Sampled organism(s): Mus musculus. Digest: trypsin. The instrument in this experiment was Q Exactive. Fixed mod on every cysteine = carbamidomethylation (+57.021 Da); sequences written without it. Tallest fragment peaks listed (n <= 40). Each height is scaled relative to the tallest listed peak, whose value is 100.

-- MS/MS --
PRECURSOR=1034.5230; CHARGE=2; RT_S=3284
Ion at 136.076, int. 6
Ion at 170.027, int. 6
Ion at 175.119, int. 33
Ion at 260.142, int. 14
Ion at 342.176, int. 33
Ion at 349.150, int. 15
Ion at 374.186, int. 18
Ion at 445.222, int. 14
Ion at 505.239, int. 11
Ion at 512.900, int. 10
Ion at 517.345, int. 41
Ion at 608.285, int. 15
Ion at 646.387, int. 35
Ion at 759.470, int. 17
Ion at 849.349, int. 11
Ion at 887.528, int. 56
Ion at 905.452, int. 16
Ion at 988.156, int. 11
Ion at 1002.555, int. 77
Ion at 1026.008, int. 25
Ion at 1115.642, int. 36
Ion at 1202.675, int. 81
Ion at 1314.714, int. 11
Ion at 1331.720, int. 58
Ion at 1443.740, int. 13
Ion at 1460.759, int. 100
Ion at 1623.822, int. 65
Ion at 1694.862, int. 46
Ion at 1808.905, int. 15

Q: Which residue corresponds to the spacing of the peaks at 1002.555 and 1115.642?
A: Between the peaks lies a gap of 113.087, matching leucine or isoleucine (L/I), for which the residue mass is 113.084.

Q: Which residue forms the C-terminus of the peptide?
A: R, arginine.

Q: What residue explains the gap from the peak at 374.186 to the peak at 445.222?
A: The spacing of 71.036 matches alanine (A), whose residue mass is 71.037.

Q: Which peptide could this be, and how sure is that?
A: MKNAYEESLDQLETLKR
Reliability: 99%
Not ruled out: none close

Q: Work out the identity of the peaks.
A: y1+ 175.119 | y4+ 517.345 | y5+ 646.387 | y6+ 759.470 | y7+ 887.528 | y8+ 1002.555 | y9+ 1115.642 | y10+ 1202.675 | y11+ 1331.720 | y12+ 1460.759 | y13+ 1623.822 | y14+ 1694.862 | y15+ 1808.905 | b2+ 260.142 | b3+ 374.186 | b4+ 445.222 | b5+ 608.285 | y12-NH3+ 1443.740 | b7-NH3+ 849.349 | p-NH3++ 1026.008 | internal NAY 349.150 | imm. Y 136.076